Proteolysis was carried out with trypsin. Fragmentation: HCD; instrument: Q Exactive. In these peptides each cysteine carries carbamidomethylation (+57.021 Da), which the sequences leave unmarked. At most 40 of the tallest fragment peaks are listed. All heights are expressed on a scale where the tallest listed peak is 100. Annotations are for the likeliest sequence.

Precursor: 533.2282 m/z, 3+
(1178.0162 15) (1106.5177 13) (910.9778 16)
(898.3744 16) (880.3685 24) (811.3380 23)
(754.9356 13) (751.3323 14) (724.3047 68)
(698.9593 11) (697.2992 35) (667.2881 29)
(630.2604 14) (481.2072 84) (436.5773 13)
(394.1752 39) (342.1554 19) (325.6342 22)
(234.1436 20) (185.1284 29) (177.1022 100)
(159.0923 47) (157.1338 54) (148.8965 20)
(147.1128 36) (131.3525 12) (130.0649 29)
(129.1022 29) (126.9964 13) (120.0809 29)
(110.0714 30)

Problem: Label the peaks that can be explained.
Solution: 110.0714 H immonium, 120.0809 F immonium, 129.1022 y1-H2O+, 147.1128 y1+, 159.0923 W immonium, 177.1022 a2+, 234.1436 y2+, 325.6342 y5-NH3++, 342.1554 b3+, 394.1752 y3+, 481.2072 y4+, 667.2881 y5+, 697.2992 y12++, 724.3047 y6+, 811.3380 y7+, 880.3685 y8-H2O+, 898.3744 y8+

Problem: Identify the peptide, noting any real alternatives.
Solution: GFHDKDSSGWSCSK - almost certain

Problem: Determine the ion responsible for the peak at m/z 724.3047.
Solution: m/z 724.3047 is assigned as y6+, that is, the last 6 residues (GWSCSK), charge 1+.